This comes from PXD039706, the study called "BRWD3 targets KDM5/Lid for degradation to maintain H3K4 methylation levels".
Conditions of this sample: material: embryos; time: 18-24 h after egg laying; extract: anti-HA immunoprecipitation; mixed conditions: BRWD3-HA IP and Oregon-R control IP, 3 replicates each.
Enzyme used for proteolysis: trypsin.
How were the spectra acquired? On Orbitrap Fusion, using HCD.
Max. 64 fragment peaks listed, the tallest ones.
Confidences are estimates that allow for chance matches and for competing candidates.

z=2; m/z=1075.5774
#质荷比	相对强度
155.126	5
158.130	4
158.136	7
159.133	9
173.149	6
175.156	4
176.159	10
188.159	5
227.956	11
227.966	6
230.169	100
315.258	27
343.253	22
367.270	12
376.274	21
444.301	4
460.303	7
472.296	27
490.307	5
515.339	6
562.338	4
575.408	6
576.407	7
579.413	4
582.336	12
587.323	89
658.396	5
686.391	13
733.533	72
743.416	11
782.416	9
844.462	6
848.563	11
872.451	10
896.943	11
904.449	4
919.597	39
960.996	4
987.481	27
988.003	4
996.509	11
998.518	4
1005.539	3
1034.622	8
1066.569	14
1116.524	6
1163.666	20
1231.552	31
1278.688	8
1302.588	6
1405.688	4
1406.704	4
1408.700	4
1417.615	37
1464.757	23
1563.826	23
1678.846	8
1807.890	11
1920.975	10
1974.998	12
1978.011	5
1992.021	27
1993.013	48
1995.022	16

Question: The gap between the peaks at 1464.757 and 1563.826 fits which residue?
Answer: The gap is 99.069, which matches valine (V), residue mass 99.068.

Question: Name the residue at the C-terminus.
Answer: The residue is lysine (K).

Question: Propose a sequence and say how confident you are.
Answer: [+229.1629]-IEDVGEDEDADK[+229.1629]K[+229.1629]
Probability: 99%

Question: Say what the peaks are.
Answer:
y1: 376.274
y2: 733.533
y3: 848.563
y4: 919.597
y5: 1034.622
y6: 1163.666
y6^2: 582.336
y7: 1278.688
y9: 1464.757
y10: 1563.826
y10^2: 782.416
y11: 1678.846
y12: 1807.890
y12^2: 904.449
b1: 343.253
b2: 472.296
b3: 587.323
b4: 686.391
b5: 743.416
b6: 872.451
b7: 987.481
b8: 1116.524
b9: 1231.552
b10: 1302.588
b11: 1417.615
a1: 315.258
a2: 444.301
a4: 658.396
a6: 844.462
p-H2O^2: 1066.569
intact tag: 230.169

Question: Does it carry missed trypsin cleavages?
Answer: The enzyme failed to cut after K12, giving a count of 1.

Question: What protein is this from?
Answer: Heat shock protein 83 (Hsp83, P02828), residues 243 to 255.

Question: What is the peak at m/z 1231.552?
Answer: What appears at m/z 1231.552 is b9, namely the first 9 residues (IEDVGEDED), charge 1+.